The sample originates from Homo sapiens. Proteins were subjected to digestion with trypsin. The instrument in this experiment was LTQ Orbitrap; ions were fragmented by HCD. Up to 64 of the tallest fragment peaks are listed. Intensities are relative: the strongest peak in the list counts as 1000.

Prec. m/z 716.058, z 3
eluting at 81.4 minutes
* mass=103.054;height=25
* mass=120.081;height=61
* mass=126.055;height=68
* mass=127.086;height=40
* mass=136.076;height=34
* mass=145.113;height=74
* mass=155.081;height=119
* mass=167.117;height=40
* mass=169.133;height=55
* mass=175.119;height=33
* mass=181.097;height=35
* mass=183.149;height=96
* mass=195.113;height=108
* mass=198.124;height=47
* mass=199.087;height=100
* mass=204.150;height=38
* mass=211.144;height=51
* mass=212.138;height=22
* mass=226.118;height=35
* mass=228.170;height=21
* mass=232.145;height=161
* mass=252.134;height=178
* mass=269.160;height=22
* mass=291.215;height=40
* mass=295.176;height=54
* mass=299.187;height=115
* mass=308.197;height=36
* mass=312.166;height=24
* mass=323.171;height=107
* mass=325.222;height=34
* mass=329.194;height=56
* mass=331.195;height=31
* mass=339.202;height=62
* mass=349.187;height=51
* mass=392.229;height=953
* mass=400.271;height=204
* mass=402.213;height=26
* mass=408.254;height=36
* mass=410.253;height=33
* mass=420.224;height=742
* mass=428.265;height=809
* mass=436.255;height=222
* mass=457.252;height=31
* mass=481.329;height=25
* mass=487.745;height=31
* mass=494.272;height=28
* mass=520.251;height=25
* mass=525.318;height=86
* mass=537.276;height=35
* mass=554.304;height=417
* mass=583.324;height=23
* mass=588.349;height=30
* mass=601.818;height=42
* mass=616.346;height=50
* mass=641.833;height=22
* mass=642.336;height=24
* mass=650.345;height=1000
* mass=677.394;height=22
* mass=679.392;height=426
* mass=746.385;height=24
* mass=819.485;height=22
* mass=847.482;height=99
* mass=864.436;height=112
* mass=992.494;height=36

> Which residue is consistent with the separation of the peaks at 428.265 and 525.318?
gap=97.053; residue=proline (P); residue mass=97.053

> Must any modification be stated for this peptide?
Yes, it is modified: an iTRAQ 4-plex tag on the N-terminus.

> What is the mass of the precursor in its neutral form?
That works out to 2145.152 Da: (m/z − 1.00728) × 3.

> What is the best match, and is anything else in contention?
[iTRAQ4plex]-SPVPPGPAPPLQFYPQGPR, probability 99%

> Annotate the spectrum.
120.08 = Imm-F, 127.09 = internal PG-CO, 136.08 = Imm-Y, 155.08 = internal PG, 167.12 = internal PP-CO, 175.12 = y1, 183.15 = internal PL-CO, 195.11 = internal PP, 198.12 = internal PQ-CO, 211.14 = internal PL, 226.12 = internal PQ, 252.13 = internal PPG, 308.20 = internal PPL, 312.17 = y3-NH3, 323.17 = internal PGPA, 329.19 = b2, 339.20 = internal PLQ, 349.19 = internal PPGP, 400.27 = a3, 410.25 = b3-H2O, 420.22 = internal PPGPA, 428.27 = b3, 436.26 = internal PPLQ, 457.25 = y4, 525.32 = b4, 537.28 = y5-NH3, 554.30 = y5, 583.32 = internal PPLQF, 601.82 = y10^2+, 641.83 = y11-NH3^2+, 642.34 = y11-NH3^2+ isotope, 650.35 = y11^2+, 679.39 = b6, 746.39 = internal PPLQFY, 819.49 = a8, 847.48 = b8, 864.44 = y7, 992.49 = y8

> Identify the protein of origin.
Amine oxidase [copper-containing] 3 (AOC3, Q16853), residues 304 to 322.

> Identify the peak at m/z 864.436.
For m/z 864.436, the assignment is y7: the last 7 residues (FYPQGPR), charge 1+.

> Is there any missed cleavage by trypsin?
The peptide contains none.